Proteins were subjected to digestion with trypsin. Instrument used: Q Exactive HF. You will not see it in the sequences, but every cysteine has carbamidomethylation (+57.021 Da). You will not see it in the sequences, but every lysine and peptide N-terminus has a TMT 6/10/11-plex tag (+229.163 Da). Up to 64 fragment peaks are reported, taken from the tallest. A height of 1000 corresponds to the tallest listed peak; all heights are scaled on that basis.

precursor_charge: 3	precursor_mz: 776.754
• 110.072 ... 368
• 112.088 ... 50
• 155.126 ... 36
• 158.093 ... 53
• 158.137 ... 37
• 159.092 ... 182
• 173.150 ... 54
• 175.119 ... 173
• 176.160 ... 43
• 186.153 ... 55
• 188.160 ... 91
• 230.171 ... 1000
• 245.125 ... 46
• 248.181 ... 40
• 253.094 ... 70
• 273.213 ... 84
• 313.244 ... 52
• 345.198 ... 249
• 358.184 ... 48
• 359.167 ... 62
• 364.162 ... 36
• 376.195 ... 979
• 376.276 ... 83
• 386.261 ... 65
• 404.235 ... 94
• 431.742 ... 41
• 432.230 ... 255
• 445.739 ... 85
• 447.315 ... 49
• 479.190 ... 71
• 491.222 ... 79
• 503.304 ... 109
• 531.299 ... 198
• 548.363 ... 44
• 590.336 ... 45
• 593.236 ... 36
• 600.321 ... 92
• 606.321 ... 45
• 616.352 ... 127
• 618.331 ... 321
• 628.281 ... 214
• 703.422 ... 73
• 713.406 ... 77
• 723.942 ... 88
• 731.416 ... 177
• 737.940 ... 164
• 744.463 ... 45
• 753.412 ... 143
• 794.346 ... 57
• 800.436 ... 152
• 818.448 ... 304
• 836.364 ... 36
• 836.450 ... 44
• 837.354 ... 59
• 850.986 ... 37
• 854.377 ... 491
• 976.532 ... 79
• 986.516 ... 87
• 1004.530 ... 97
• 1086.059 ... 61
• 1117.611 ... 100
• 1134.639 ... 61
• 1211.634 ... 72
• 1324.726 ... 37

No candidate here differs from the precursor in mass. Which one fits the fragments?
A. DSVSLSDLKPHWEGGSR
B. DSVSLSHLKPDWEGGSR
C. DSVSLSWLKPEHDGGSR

The peptide is DSVSLSWLKPEHDGGSR (C).

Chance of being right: 99%
Fragment ions: tag ion at 230.17; y4 at 376.20; y8 at 854.38; imm. H at 110.07; b4 at 618.33; b6 at 818.45; b2 at 432.23; b1 at 345.20; y6 at 628.28; b3 at 531.30; imm. W at 159.09; b5 at 731.42; y1 at 175.12; b9^2 at 737.94; b6-H2O at 800.44; a3 at 503.30; b8 at 1117.61; b7 at 1004.53; a2 at 404.24; b4-H2O at 600.32; b7-H2O at 986.52; a7 at 976.53; y5 at 491.22; b5-H2O at 713.41; a5 at 703.42; y9 at 1211.63; internal-PEHD at 479.19; internal-HD at 253.09; y4-NH3 at 359.17; y8-NH3 at 837.35; y1-NH3 at 158.09; imm. R-NH3 at 112.09; y4-H2O at 358.18; y2-NH3 at 245.13; internal-SWLK at 744.46; y9^2 at 606.32; a4 at 590.34; y10 at 1324.73; b11^2 at 850.99; internal-PEHDGG at 593.24; internal-PEH at 364.16; y8-H2O at 836.36